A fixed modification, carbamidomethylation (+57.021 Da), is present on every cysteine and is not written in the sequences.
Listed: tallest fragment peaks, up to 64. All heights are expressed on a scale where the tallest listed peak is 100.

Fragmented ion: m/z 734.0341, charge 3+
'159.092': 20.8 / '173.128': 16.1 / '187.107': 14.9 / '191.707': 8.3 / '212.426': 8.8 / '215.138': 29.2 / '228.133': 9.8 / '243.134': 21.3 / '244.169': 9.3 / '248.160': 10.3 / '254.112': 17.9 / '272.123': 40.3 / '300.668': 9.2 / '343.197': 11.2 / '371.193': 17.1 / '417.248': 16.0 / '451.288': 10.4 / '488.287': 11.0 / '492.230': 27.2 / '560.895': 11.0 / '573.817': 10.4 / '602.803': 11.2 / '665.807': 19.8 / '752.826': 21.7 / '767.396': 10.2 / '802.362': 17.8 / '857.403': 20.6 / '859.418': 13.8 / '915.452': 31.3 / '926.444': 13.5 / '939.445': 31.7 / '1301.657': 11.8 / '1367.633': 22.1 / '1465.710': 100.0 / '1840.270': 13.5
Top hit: [Formyl]-KDVLIVHAAGNDGYNIDETK [0.60] / K[Formyl]DVLIVHAAGNDGYNIDETK [0.25]
The peaks do not settle the modification site.
Precursor neutral mass: 2199.080 Da
Assigned peaks (top candidate): 228.133 = NI internal, 248.160 = y2, 254.112 = b2-18, 272.123 = b2, 343.197 = a3, 371.193 = b3, 417.248 = b7^2+, 488.287 = b9^2+, 492.230 = y4, 573.817 = b11^2+, 752.826 = y14^2+, 802.362 = y15^2+, 915.452 = y17^2+, 939.445 = y8, 1301.657 = b13-17, 1367.633 = y13

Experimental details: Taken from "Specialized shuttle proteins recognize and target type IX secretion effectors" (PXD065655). This sample is of Flavobacterium johnsoniae origin. Digestion protease: trypsin. Spectra were acquired on Q Exactive Plus. Fragments with a clear isotope pattern were recalculated as singly charged ions.